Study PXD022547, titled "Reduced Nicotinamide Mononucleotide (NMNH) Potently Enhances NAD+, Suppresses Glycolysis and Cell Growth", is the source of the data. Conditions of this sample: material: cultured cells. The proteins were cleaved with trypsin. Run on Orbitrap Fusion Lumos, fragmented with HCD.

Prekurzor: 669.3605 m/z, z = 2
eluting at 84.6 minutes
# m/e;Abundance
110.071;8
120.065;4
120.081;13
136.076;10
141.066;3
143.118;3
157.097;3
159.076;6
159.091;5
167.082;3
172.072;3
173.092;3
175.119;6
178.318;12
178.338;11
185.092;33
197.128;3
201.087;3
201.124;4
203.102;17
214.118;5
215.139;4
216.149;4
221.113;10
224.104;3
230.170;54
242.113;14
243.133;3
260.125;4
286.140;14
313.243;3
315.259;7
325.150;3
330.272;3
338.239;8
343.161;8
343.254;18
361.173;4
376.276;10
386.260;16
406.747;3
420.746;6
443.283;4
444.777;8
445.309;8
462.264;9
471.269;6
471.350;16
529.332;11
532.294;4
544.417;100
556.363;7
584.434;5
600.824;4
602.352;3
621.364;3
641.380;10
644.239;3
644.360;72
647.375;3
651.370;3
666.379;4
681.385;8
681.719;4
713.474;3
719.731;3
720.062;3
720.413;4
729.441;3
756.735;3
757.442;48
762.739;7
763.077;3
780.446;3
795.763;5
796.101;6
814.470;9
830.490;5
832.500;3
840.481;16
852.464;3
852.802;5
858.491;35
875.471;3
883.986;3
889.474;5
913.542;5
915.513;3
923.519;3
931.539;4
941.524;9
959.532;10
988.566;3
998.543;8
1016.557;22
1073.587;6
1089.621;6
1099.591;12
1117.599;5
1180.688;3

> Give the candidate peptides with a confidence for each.
(+229.16)-LWDLTTGTTT
Assignment confidence: 0.99

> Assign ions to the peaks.
120.065 -> y1, 221.113 -> y2, 343.254 -> b1, 529.332 -> b2, 644.360 -> b3, 757.442 -> b4, 858.491 -> b5, 959.532 -> b6, 1016.557 -> b7, 1117.599 -> b8, 203.102 -> y2-H2O, 361.173 -> y4-H2O, 840.481 -> b5-H2O, 941.524 -> b6-H2O, 998.543 -> b7-H2O, 1099.591 -> b8-H2O, 315.259 -> a1, 830.490 -> a5, 931.539 -> a6, 988.566 -> a7, 242.113 -> int. TTG-H2O, 260.125 -> int. TTG, 159.091 -> Imm-W, 230.170 -> tag ion

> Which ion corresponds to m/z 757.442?
The peak at m/z 757.442 is assigned to b4, which represents the first 4 residues (LWDL), charge 1+.

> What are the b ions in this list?
b1, b2, b3, b4, b5, b6, b7 and b8.

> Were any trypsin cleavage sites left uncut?
No site was missed.